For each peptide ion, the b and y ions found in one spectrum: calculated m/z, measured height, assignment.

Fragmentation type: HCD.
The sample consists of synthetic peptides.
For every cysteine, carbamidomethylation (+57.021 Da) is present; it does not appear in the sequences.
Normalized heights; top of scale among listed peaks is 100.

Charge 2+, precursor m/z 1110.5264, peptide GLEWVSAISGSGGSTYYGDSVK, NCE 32
147.11 10 y1
171.11 24 b2
246.18 4 y2
300.16 25 b3
333.21 11 y3
486.23 24 b4
505.26 30 y5
585.30 17 b5
668.33 36 y6
672.34 5 b6
743.37 15 b7
831.39 22 y7
856.46 7 b8
943.49 3 b9
1019.47 8 y9
1076.49 13 y10
1133.51 27 y11
1220.54 17 y12
1277.56 48 y13
1364.60 100 y14
1477.68 38 y15
1548.72 19 y16
1635.75 57 y17
1734.82 11 y18

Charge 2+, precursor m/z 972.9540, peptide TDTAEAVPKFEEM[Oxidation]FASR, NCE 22
389.17 4 b4
518.21 7 b5
589.25 30 b6
627.29 5 y5
629.30 10 y10(2+)
678.83 6 y11(2+)
688.31 42 b7
714.35 8 y12(2+)
756.33 8 y6
864.92 35 y15(2+)
885.38 5 y7
1032.45 9 y8
1060.53 4 b10
1257.59 100 y10
1356.66 7 y11
1427.70 6 y12

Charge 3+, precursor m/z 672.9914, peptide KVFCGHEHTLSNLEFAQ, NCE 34
147.08 100 y1
218.11 38 y2
365.18 3 b6(2+)
365.18 3 y3
375.24 2 b3
498.23 2 b8(2+)
535.27 3 b4
548.75 8 b9(2+)
605.30 10 b10(2+)
607.31 3 y5
648.81 11 b11(2+)
705.83 43 b12(2+)
713.34 4 y12(2+)
729.35 4 b6
762.37 26 b13(2+)
826.90 25 b14(2+)
858.39 6 b7
900.43 3 b15(2+)
995.45 3 b8
1209.58 4 b10
1296.62 3 b11

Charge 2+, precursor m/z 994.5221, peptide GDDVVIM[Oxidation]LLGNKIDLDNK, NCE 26
147.11 7 y1
261.16 76 y2
288.08 21 b3
376.18 28 y3
387.15 43 b4
486.22 50 b5
489.27 39 y4
599.30 23 b6
604.29 28 y5
695.37 15 y12(2+)
717.38 21 y6
746.34 17 b7
751.92 30 y13(2+)
801.45 30 y14(2+)
845.47 15 y7
850.98 20 y15(2+)
859.42 31 b8
908.50 29 y16(2+)
959.52 11 y8
972.51 28 b9
1016.54 100 y9
1129.62 49 y10
1242.71 41 y11
1384.75 27 b13
1389.74 45 y12
1499.78 26 b14
1502.82 36 y13
1601.89 6 y14
1612.86 14 b15
1727.89 22 b16

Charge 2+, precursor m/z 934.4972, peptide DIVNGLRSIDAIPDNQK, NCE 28
147.11 4 y1
229.12 4 b2
275.17 5 y2
389.21 20 y3
504.24 2 y4
577.81 1 b11(2+)
601.29 100 y5
714.38 5 y6
768.44 2 b7
770.91 3 y14(2+)
785.42 15 y7
820.44 3 y15(2+)
861.44 2 b16(2+)
876.98 11 y16(2+)
900.44 3 y8
968.55 4 b9
1083.58 22 b10
1100.56 1 y10
1154.62 13 b11
1267.70 85 b12
1479.78 9 b14

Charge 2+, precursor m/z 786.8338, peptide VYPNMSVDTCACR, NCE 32
175.12 89 y1
263.14 11 b2
335.15 9 y2
360.19 31 b3
566.22 17 y4
655.77 80 y11(2+)
667.27 53 y5
782.29 65 y6
881.36 53 y7
968.39 100 y8
1099.43 48 y9
1213.48 43 y10
1310.53 60 y11

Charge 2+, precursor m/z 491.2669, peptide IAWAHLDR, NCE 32
175.12 40 y1
185.13 20 b2
270.65 48 y4(2+)
290.15 9 y2
306.17 23 y5(2+)
371.21 12 b3
399.21 56 y6(2+)
403.23 25 y3
434.72 56 y7(2+)
442.24 4 b4
540.29 67 y4
579.30 2 b5
611.33 100 y5
797.41 79 y6
868.44 45 y7

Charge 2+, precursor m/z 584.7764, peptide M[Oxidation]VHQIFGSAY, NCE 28
182.08 100 y1
253.12 17 y2
384.17 4 b3
386.69 3 b6(2+)
458.72 4 b8(2+)
494.24 2 b9(2+)
512.23 9 b4
625.31 17 b5
772.38 11 b6
829.40 8 b7
916.43 13 b8
987.47 18 b9

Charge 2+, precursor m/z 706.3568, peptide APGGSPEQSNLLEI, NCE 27
132.10 10 y1
261.14 22 y2
370.17 8 b5
374.23 8 y3
596.27 9 b7
724.33 8 b8
811.36 6 b9
925.40 61 b10
1038.49 100 b11
1151.57 34 b12
1280.61 13 b13

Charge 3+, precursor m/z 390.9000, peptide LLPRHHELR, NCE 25
175.12 6 y1
227.18 5 b2
277.66 5 y4(2+)
288.20 3 y2
346.19 1 y5(2+)
417.25 3 y3
424.24 1 y6(2+)
472.76 100 y7(2+)
529.30 7 y8(2+)
554.30 1 y4
617.39 2 b5
691.36 2 y5

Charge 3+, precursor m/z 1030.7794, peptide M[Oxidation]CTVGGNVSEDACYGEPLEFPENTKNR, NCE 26
308.07 79 b2
409.12 27 b3
429.73 31 y7(2+)
508.19 24 b4
672.85 100 y11(2+)
835.34 17 b8
858.44 69 y7
1005.51 34 y8
1128.50 20 y19(2+)
1134.55 19 y9
1292.07 64 y23(2+)
1341.61 32 y24(2+)
1344.69 43 y11

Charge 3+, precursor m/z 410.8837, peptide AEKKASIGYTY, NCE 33
182.08 100 y1
201.09 14 b2
283.13 10 y2
329.18 8 b3
457.28 4 b4
615.35 3 b6
728.43 3 b7
785.45 10 b8
948.51 5 b9